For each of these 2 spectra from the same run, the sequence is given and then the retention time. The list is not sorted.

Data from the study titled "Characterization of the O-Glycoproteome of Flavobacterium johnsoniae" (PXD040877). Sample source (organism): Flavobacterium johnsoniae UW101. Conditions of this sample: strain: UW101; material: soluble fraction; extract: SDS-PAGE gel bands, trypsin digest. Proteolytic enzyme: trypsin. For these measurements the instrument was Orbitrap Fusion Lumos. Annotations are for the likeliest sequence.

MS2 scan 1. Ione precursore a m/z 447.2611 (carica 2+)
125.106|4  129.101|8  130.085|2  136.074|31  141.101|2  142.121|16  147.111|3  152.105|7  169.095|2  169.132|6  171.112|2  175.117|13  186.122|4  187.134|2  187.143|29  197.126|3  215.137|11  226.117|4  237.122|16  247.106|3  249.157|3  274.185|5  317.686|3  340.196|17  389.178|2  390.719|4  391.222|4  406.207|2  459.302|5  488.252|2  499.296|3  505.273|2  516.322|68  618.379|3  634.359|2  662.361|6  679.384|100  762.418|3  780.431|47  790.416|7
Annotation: 175.117 [y1 +R], 274.185 [y2 +V], 459.302 [y3 +K[+57.0215]], 516.322 [y4 +G], 679.384 [y5 +Y], 340.196 [y5(2+)], 780.431 [y6 +T], 390.719 [y6(2+)], 215.137 [b2 +LT], 499.296 [y4-17], 662.361 [y5-17], 762.418 [y6-18], 197.126 [b2-18], 187.143 [a2], 406.207 [int(YGK[+57.0215])], 505.273 [int(YGK[+57.0215]V)], 136.074 [imm. Y], 391.222 [y6(2+) isotope]
Top hit: LTYGK[+57.0215]VR
Confidence in the match: 90%
tR = 20.0 min

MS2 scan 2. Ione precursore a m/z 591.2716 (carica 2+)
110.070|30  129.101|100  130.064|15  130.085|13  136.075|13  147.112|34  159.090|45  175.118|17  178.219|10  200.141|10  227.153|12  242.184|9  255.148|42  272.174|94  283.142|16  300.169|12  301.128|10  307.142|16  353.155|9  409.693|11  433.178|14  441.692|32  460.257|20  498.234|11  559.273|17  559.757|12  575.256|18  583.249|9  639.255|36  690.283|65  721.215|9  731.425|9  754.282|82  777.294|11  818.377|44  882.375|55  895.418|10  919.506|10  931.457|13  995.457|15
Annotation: 147.112 [y1 +K], 307.142 [y2 +C[+57.0215]], 639.255 [y5 +GM[+15.9949]Q], 754.282 [y6 +N[+0.9840]], 882.375 [y7 +K], 441.692 [y7(2+)], 995.457 [y8 +L], 498.234 [y8(2+)], 300.169 [b2 +WL], 129.101 [y1-18], 130.085 [y1-17], 575.256 [y5-64], 690.283 [y6-64], 818.377 [y7-64], 409.693 [y7-64(2+)], 433.178 [y7-17(2+)], 931.457 [y8-64], 272.174 [a2], 559.273 [prec-64(2+)], 242.184 [int(LK)], 159.090 [imm. W]
Top hit: WLKN[+0.9840]GM[+15.9949]QC[+57.0215]K
Confidence in the match: 99%
tR = 20.1 min